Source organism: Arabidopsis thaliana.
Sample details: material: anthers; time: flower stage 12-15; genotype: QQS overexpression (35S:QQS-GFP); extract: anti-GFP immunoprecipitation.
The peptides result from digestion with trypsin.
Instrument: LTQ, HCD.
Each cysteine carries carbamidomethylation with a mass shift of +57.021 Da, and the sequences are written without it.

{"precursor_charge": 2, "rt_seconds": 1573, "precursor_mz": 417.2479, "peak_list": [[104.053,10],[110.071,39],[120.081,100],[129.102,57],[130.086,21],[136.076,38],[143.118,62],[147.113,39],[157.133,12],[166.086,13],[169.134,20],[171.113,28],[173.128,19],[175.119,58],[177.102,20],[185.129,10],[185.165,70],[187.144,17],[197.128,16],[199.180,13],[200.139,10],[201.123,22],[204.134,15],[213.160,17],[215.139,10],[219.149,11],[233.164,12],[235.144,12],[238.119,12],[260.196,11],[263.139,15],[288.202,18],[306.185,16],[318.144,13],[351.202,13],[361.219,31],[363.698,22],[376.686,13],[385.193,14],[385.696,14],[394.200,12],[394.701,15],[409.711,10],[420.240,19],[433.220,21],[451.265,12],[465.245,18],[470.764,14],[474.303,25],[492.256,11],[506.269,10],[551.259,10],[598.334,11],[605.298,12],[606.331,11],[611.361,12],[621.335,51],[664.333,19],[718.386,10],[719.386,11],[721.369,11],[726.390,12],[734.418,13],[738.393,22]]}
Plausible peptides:
1. VLGVGGFGK, 75%
2. VIGVGGFGK, 25%
The sequence fits with Ile and with Leu.
Neutral mass: 832.481 Da
Ions assigned under the best match: 120.081 Imm-F; 129.102 y1-H2O+; 130.086 y1-NH3+; 147.113 y1+; 185.165 a2+; 204.134 y2+; 213.160 b2+; 351.202 y3+; 465.245 y5+; 621.335 y7+; 734.418 y8+